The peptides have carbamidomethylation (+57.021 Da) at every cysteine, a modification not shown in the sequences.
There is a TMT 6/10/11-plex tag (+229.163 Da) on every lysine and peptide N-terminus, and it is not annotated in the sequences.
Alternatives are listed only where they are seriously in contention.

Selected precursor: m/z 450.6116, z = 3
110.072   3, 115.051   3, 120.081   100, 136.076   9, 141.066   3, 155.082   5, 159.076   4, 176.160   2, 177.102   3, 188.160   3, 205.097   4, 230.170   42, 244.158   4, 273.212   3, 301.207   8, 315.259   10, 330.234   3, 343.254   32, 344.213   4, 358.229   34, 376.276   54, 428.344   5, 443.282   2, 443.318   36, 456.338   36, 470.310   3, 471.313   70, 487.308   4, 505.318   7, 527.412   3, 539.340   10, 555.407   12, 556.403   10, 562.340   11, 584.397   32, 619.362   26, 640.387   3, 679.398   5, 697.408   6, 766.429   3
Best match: AGLLFGGEK
Confidence in the match: secure, 99%
Modifications: only the fixed ones | Chemical formula: C57[13C]8H106N12[15N]2O16 | Protein's organism: Homo sapiens
What each peak is: 120.081 = immonium F, 471.313 = b(3), 376.276 = y(1), 230.170 = whole tag, 443.318 = a(3), 358.229 = b(2), 584.397 = b(4), 619.362 = y(4), 562.340 = y(3), 556.403 = a(4), 301.207 = b(1), 505.318 = y(2), 244.158 = y(2)-H2O++, 487.308 = y(2)-H2O, 205.097 = int(FG), 766.429 = y(5), 330.234 = a(2), 273.212 = a(1), 177.102 = int(FG-CO), 115.051 = int(GG)

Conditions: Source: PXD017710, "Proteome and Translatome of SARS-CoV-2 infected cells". The origin of the sample is Homo sapiens. Recorded for this sample: run type: fraction series; material: cells; fraction: 7. Peptides were produced with trypsin as the protease. Measured on Q Exactive HF (HCD).